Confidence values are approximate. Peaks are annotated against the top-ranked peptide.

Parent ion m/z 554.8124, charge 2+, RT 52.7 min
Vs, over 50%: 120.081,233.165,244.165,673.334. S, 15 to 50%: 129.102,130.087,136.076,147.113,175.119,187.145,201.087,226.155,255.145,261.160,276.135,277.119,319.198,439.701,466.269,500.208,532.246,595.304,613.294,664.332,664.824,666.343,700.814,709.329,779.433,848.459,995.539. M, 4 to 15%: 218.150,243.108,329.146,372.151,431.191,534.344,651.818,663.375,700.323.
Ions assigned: 175.119 y1 | 534.344 y4 | 663.375 y5 | 848.459 y7 | 995.539 y8 | 261.160 b2 | 233.165 a2 | 120.081 Imm-F
Candidate: IFNAEVLFR (near certain)
Formula: C53H81N13O13; Monoisotopic mass: 1107.6077 Da; Precursor mass error: +2.3 ppm; Share of listed intensity explained: 25%; Cleavages seen: 5 of 8; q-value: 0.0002; From protein: Developmentally-regulated GTP-binding protein 2 (DRG2, P55039); Position in protein: 212-220

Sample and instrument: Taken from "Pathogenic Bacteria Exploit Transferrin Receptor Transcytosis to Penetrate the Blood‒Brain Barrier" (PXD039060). Species sampled: Homo sapiens. Proteins were proteolysed with trypsin. Acquired on Q Exactive HF with HCD.